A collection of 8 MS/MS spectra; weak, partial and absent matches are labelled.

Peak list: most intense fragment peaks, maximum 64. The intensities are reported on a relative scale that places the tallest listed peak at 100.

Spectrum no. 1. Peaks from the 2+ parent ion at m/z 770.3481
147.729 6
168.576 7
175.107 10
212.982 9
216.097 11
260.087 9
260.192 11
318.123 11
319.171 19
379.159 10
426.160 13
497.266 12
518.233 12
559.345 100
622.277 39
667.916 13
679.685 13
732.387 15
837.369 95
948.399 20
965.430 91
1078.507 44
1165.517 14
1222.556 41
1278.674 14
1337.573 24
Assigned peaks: 837.369 = y8; 965.430 = y9; 1078.507 = y10; 1222.556 = y12; 622.277 = y6; 1337.573 = y13; 948.399 = y9-NH3; 319.171 = y3; 318.123 = b3; 216.097 = int. NT; 175.107 = a2; 260.087 = int. DGS
Ranked matches:
1. TTDGSLQNTSSEGSR [near certain, 99%]
Chemical formula: C58H98N20O29
Monoisotopic mass: 1538.6809 Da
Cleavages seen: 7 of 14
Order not shown by the fragments: G4-S5, N8-T9, S10-E12, G13-R15

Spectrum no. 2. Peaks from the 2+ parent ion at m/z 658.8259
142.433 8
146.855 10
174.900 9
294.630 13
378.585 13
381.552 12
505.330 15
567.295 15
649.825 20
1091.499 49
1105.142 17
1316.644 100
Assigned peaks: 1316.644 = prec; 1091.499 = y10; 649.825 = prec-H2O(2+); 567.295 = y5
Ranked matches:
1. KPHTNGDAPSHR [toss-up, 60%]

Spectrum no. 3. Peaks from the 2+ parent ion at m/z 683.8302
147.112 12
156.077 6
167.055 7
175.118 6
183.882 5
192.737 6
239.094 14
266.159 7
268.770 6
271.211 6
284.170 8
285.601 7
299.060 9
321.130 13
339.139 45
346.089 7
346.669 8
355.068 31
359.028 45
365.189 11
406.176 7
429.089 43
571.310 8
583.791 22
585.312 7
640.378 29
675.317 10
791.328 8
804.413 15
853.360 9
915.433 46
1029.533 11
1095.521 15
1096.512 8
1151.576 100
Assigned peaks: 915.433 = y8; 339.139 = b3; 321.130 = b3-H2O; 147.112 = y1; 365.189 = int. NHI; 675.317 = prec-NH3(2+); 284.170 = y2; 266.159 = y2-H2O
Ranked matches:
1. SNHISQEGVMHK [very likely, 90%]
Chemical formula: C56H91N19O19S
Monoisotopic mass: 1365.6459 Da
Cleavages seen: 4 of 11
Order not shown by the fragments: S1-H3, S5-M10

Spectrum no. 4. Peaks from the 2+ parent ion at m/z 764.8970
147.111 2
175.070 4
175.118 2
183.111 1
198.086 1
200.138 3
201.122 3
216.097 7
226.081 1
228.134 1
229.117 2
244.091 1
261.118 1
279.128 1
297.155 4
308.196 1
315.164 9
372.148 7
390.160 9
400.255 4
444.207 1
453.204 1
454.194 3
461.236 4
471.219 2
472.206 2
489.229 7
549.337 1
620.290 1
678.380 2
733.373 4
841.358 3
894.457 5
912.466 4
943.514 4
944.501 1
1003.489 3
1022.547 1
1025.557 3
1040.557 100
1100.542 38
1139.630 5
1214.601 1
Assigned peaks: 1040.557 = y9; 390.160 = b4; 315.164 = int. SQV; 489.229 = b5; 372.148 = b4-H2O; 216.097 = int. SQ; 1139.630 = y10; 943.514 = y8; 297.155 = int. SQV-H2O; 733.373 = y6; 175.070 = b2; 461.236 = a5; 200.138 = int. QV-CO; 471.219 = b5-H2O; 678.380 = int. PPILQE; 147.111 = y1; 472.206 = b5-NH3; 244.091 = b3-H2O; 1022.547 = y9-H2O; 228.134 = int. QV; 620.290 = y5; 198.086 = int. SQ-H2O; 549.337 = int. PPILQ; 308.196 = int. PPI
Ranked matches:
1. SSSQVPPILQETDK [near certain, 99%]
Chemical formula: C65H109N17O25
Monoisotopic mass: 1527.7781 Da
Cleavages seen: 7 of 13
Order not shown by the fragments: S3-Q4, P7-I8, Q10-D13

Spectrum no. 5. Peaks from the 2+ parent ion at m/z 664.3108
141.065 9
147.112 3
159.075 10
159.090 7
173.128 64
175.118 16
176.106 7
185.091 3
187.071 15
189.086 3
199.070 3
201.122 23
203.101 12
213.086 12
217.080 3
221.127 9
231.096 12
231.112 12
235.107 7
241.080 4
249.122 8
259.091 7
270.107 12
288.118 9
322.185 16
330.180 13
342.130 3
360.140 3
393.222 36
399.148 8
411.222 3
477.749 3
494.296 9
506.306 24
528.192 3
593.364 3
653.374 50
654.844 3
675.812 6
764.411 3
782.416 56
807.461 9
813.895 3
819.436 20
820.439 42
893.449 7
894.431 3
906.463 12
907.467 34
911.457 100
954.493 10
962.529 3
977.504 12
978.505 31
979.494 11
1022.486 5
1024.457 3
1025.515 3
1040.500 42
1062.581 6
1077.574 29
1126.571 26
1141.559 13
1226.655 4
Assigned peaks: 911.457 = y7; 782.416 = y6; 653.374 = y5; 1040.500 = y8; 393.222 = y3; 506.306 = y4; 175.118 = y1; 322.185 = y2; 187.071 = b2; 270.107 = b3-H2O; 231.096 = int. TE; 203.101 = int. TE-CO; 213.086 = int. TE-H2O; 159.075 = a2; 288.118 = b3; 399.148 = b4-H2O; 259.091 = int. EE; 893.449 = y7-H2O; 1022.486 = y8-H2O; 241.080 = int. EE-H2O; 360.140 = int. TEE; 342.130 = int. TEE-H2O; 199.070 = int. DT-H2O; 217.080 = int. DT; 764.411 = y6-H2O; 894.431 = y7-NH3; 189.086 = int. DT-CO; 528.192 = b5-H2O
Ranked matches:
1. ADTEEEFLAFR [near certain, 99%]
Chemical formula: C59H86N14O21
Monoisotopic mass: 1326.6092 Da
Cleavages seen: 9 of 10
Order not shown by the fragments: A1-D2

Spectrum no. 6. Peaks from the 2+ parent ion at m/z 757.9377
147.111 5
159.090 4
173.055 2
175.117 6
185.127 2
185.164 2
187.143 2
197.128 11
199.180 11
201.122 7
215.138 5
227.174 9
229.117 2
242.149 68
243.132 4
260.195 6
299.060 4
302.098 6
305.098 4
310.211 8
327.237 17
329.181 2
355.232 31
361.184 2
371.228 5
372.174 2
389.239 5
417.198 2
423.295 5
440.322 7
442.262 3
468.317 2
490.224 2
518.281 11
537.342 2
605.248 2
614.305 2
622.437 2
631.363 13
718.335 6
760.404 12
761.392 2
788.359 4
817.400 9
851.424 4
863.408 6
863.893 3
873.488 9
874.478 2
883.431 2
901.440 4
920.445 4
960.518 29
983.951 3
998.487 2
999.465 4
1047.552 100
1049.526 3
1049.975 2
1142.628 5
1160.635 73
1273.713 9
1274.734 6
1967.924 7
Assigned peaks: 1047.552 = y9; 1160.635 = y10; 242.149 = b3; 355.232 = b4; 960.518 = y8; 327.237 = a4; 631.363 = y5; 760.404 = y6; 199.180 = int. LL-CO; 518.281 = y4; 873.488 = y7; 1273.713 = y11; 227.174 = int. LL; 440.322 = a5; 201.122 = int. LS; 260.195 = y2; 147.111 = y1; 215.138 = int. IE-CO; 371.228 = y3-H2O; 389.239 = y3; 1142.628 = y10-H2O; 243.132 = int. IE; 468.317 = b5; 372.174 = int. ELE; 417.198 = int. SSIE; 537.342 = b6-H2O; 185.127 = int. AL
Ranked matches:
1. GALLLSSIELEELK [near certain, 99%]
Chemical formula: C68H119N15O23
Monoisotopic mass: 1513.8603 Da
Cleavages seen: 11 of 13
Order not shown by the fragments: G1-L3

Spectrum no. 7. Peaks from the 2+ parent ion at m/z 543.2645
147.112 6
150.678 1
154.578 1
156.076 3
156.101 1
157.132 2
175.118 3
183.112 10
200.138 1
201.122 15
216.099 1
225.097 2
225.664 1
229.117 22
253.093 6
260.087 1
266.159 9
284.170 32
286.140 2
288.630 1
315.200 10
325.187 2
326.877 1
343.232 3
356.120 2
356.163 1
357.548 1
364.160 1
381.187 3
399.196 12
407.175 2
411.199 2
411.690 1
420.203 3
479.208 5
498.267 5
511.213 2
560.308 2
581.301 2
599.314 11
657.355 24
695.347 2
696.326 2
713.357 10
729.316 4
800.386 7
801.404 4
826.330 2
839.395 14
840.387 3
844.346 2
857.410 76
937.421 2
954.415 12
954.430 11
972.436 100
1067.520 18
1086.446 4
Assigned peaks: 972.436 = y9; 857.410 = y8; 284.170 = y2; 229.117 = b2; 201.122 = a2; 839.395 = y8-H2O; 399.196 = y3; 599.314 = y5; 954.430 = y9-H2O; 713.357 = y6; 266.159 = y2-H2O; 800.386 = y7; 147.112 = y1; 253.093 = int. DH; 498.267 = y4; 840.387 = y8-NH3; 420.203 = y8-H2O(2+); 381.187 = y3-H2O; 286.140 = b3; 696.326 = y6-NH3; 581.301 = y5-H2O; 225.097 = int. DH-CO; 695.347 = y6-H2O; 216.099 = int. NT; 260.087 = int. DGS
Ranked matches:
1. IDGSNTVDHK [near certain, 99%]
Chemical formula: C44H72N14O18
Monoisotopic mass: 1084.5149 Da
Cleavages seen: 9 of 9
Order not shown by the fragments: none

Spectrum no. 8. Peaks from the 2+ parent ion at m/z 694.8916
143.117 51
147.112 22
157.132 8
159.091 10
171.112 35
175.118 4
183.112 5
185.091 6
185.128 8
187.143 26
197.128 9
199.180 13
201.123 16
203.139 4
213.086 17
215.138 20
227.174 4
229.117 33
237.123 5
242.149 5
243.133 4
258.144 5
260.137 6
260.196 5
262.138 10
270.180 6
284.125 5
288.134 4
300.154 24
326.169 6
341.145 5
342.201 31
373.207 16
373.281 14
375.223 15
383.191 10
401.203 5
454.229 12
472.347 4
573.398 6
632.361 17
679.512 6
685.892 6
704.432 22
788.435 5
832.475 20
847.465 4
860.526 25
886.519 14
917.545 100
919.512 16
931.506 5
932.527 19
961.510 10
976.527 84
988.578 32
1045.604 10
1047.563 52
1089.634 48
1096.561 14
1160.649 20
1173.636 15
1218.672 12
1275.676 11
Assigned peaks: 976.527 = y10; 1047.563 = y11; 229.117 = b2; 342.201 = b3; 300.154 = int. DLA; 147.112 = y1; 832.475 = y8; 1160.649 = y12; 632.361 = y6; 919.512 = y9; 201.123 = a2; 375.223 = y3; 1275.676 = y13; 262.138 = y2; 242.149 = int. LAG; 258.144 = int. LSG
Ranked matches:
1. IDLAGSSLSGILDK [very likely, 90%]
2. LDAIKM[Oxidation]VWLQR [long shot, 5%]
Chemical formula: C60H105N15O22
Monoisotopic mass: 1387.7559 Da
Cleavages seen: 10 of 13
Order not shown by the fragments: S7-L8, S9-I11

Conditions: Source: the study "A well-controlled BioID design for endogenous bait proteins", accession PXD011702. The sample was prepared from Homo sapiens. The peptides come from proteins digested with trypsin. Note that the instrument was Q Exactive. Fragments with a clear isotope pattern were recalculated as singly charged ions.